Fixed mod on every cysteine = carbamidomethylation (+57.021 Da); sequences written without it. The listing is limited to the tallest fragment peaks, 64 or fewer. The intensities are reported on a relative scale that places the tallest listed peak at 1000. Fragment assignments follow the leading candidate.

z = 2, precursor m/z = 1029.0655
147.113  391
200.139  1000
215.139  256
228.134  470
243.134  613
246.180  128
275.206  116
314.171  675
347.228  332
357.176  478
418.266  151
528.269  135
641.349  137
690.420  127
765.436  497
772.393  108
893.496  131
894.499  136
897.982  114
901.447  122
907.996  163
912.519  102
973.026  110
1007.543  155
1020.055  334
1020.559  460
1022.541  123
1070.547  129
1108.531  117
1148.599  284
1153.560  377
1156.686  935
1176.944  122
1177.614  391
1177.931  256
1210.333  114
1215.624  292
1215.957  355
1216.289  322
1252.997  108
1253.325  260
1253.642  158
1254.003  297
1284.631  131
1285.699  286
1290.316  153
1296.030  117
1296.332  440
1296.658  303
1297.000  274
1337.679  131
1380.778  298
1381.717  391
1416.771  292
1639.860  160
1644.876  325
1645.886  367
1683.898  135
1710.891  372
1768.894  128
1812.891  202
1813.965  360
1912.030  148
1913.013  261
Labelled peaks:
147.113 y(1)
215.139 a(2)
243.134 b(2)
246.180 y(2)
314.171 b(3)
347.228 y(3)
418.266 y(4)
528.269 b(5)
641.349 b(6)
765.436 y(13)++
772.393 b(7)
901.447 b(8)
907.996 y(16)++
1020.055 prec-H2O++
1020.559 prec-NH3++
1156.686 y(10)
1416.771 y(12)
1639.860 b(14)
1644.876 y(14)
1645.886 y(14) iso1
1710.891 b(15)
First choice: LEAVDLMEPRLICVATVK [99%]
Cleavages seen: 11 of 17
Protein match: Lethal(3)malignant brain tumor-like protein 2 (L3MBTL2, Q969R5)
Protein positions: 542-559
Organism: Homo sapiens
Neutral mass: 2056.116 Da
Residues the ladder does not order: L1-E2, P9-V14

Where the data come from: The sample was taken from Homo sapiens. Sample conditions: strain: U2OS; treatment: hydroxyurea; time: 24 h; extract: His10-SUMO-2 conjugate purification (denaturing). The sample was digested using trypsin. Fragmentation by HCD.